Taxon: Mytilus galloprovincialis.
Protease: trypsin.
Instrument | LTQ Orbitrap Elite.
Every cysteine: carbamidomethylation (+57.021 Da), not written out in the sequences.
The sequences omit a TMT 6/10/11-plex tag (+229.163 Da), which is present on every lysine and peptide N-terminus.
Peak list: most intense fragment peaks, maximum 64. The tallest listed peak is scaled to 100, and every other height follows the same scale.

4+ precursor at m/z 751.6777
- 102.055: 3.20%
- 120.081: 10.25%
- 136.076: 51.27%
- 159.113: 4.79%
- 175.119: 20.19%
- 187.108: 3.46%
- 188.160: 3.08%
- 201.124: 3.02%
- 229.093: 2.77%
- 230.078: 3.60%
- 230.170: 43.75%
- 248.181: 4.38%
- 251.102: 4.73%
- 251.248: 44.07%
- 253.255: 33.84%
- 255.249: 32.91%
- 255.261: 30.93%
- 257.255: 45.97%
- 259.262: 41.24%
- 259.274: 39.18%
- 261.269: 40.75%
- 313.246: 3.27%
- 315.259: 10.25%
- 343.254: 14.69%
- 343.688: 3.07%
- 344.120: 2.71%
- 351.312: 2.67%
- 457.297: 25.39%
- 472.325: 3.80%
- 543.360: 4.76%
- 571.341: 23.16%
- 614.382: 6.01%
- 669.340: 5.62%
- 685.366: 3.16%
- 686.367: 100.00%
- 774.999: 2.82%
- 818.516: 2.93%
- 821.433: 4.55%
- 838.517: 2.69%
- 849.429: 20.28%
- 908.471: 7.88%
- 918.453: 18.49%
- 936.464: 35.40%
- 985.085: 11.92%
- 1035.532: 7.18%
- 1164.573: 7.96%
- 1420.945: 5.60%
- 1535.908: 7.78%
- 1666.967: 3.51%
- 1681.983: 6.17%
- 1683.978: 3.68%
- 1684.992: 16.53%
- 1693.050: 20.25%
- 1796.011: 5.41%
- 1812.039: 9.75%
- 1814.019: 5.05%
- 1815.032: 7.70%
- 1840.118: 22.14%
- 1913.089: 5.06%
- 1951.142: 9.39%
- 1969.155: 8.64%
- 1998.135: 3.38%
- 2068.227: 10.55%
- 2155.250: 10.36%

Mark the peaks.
[(175.119, "y(1)+ +R"), (472.325, "y(4)+ +ALL"), (543.360, "y(5)+ +A"), (1420.945, "y(8)+ +YKK"), (774.999, "y(9)++ +Q"), (818.516, "y(10)++ +S"), (1693.050, "y(11)+ +G"), (1840.118, "y(12)+ +F"), (1969.155, "y(13)+ +E"), (985.085, "y(13)++"), (2068.227, "y(14)+ +V"), (2155.250, "y(15)+ +S"), (343.254, "b(1)+ +L"), (457.297, "b(2)+ +N"), (571.341, "b(3)+ +N"), (686.367, "b(4)+ +D"), (849.429, "b(5)+ +Y"), (936.464, "b(6)+ +S"), (1035.532, "b(7)+ +V"), (1164.573, "b(8)+ +E"), (838.517, "y(11)-NH3++"), (1951.142, "y(13)-H2O+"), (669.340, "b(4)-NH3+"), (918.453, "b(6)-H2O+"), (315.259, "a(1)+"), (821.433, "a(5)+"), (908.471, "a(6)+"), (159.113, "internal SV-CO"), (187.108, "internal SV"), (229.093, "internal NN"), (230.078, "internal ND"), (251.102, "internal YS"), (344.120, "internal NND"), (102.055, "imm(E)"), (120.081, "imm(F)"), (136.076, "imm(Y)"), (230.170, "tag ion")]

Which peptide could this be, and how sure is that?
LNNDYSVEFGSQYKKAALLR, 99%

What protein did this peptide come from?
Vitellinogen open beta-sheet domain-containing protein (MGAL_10B011716, A0A8B6HL13), residues 774 to 793 (shared; other genes: 1).

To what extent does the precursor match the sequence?
Against the calculated m/z of 751.6772, the error is +0.6 ppm.